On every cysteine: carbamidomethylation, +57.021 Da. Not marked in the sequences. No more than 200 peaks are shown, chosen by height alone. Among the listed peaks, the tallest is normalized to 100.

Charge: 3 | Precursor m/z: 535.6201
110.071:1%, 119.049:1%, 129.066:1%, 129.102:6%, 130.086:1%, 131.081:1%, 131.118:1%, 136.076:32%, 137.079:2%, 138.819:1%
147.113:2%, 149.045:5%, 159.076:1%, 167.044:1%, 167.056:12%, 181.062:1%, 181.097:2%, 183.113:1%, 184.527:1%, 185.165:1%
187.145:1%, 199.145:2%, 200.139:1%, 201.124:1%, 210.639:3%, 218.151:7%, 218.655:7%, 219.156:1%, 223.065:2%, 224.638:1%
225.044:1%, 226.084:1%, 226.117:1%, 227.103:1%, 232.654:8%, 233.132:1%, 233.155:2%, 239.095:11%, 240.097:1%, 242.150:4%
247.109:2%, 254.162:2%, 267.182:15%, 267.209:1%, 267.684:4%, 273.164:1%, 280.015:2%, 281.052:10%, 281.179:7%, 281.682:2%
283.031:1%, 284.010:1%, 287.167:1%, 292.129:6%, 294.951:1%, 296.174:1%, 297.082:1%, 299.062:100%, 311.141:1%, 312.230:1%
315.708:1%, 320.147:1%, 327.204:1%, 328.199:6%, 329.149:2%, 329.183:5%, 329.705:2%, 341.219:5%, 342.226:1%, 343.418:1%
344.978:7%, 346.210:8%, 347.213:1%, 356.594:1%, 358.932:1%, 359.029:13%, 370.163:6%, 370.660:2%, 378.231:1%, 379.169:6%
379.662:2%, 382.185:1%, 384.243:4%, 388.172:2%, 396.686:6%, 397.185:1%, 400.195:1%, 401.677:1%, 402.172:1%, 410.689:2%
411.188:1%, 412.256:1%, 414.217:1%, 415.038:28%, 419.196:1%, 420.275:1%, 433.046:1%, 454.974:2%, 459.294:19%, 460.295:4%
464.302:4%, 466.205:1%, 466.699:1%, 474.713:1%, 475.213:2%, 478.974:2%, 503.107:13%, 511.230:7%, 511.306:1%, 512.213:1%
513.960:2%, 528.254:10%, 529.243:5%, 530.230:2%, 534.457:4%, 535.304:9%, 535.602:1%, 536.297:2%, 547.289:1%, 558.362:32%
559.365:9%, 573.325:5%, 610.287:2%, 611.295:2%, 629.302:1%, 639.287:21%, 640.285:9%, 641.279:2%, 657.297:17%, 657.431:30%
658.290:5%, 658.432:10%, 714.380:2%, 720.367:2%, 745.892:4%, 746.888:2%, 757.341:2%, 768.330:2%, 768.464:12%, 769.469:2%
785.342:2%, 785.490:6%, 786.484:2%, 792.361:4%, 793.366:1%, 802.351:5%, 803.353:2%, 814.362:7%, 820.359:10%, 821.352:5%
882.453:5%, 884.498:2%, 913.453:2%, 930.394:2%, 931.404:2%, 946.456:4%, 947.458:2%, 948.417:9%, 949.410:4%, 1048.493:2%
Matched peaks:
m/z 129.102: y1-18
m/z 130.086: y1-17
m/z 136.076: Y immonium
m/z 137.079: Y immonium iso1
m/z 147.113: y1
m/z 200.139: y2-18
m/z 201.124: y2-17
m/z 218.151: y2
m/z 219.156: y2 iso1
m/z 226.084: b2-18
m/z 312.230: internal VVI
m/z 320.147: b5-18^2+
m/z 327.204: internal QVV
m/z 328.199: y3-18
m/z 329.149: b5^2+
m/z 329.183: y3-17
m/z 341.219: internal VIQ
m/z 342.226: internal VIQ iso1
m/z 346.210: y3
m/z 347.213: y3 iso1
m/z 382.185: b3-18
m/z 400.195: b3
m/z 401.677: b6-18^2+
m/z 402.172: b6-17^2+
m/z 412.256: internal VIQA
m/z 459.294: y4
m/z 460.295: y4 iso1
m/z 466.205: b7-17^2+
m/z 474.713: b7^2+
m/z 511.230: b4-18
m/z 512.213: b4-17
m/z 528.254: internal NREQ
m/z 529.243: b4
m/z 558.362: y5
m/z 559.365: y5 iso1
m/z 629.302: a5
m/z 639.287: b5-18
m/z 640.285: b5-18 iso1
m/z 657.297: b5
m/z 657.431: y6
m/z 658.432: y6 iso1
m/z 768.464: y7-17
m/z 769.469: y7-17 iso1
m/z 785.490: y7
m/z 792.361: a6
m/z 793.366: a6 iso1
m/z 802.351: b6-18
m/z 803.353: b6-18 iso1
m/z 820.359: b6
m/z 948.417: b7
Rank 1: ENREQYQVVIQAK, 99%
Mods: none; Precursor error: +4.1 ppm; Bond coverage: 10 of 12

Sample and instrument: Sample: Homo sapiens. The proteins underwent trypsin digestion. Fragmentation: HCD.